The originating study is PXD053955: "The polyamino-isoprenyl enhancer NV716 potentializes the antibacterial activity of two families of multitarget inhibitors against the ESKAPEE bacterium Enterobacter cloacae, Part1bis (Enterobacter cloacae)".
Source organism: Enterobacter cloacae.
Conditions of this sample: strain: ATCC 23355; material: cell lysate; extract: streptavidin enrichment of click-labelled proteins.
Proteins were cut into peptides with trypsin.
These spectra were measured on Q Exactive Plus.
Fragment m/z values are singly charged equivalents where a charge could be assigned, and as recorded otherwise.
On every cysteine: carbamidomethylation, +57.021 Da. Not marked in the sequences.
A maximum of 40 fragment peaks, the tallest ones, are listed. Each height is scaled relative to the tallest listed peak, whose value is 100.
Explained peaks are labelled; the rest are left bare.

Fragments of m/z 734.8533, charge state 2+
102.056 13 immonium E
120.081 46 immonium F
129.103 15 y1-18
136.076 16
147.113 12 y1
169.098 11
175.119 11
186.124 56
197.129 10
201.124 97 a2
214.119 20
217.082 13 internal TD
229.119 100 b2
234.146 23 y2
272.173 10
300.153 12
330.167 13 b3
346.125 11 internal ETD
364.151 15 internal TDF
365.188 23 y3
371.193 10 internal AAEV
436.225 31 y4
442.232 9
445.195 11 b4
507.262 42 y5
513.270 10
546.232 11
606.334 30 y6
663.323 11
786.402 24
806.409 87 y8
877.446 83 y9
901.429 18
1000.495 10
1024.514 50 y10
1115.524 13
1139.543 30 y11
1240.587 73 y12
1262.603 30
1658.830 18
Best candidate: VETDFAAEVAAMSK (confidence 99%)
Modifications: none
Formula: C63H101N15O23S
Monoisotopic mass: 1467.6915 Da
Precursor error: +0.3 ppm
Intensity explained: 73%
Bond coverage: 11 of 13
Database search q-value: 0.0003
Protein: Elongation factor Ts (tsf, A0ABD0BS32)
Species: Enterobacter cloacae
Observed mass: 1467.692 Da
Stretches of unproven order: V1-E2, A7-E8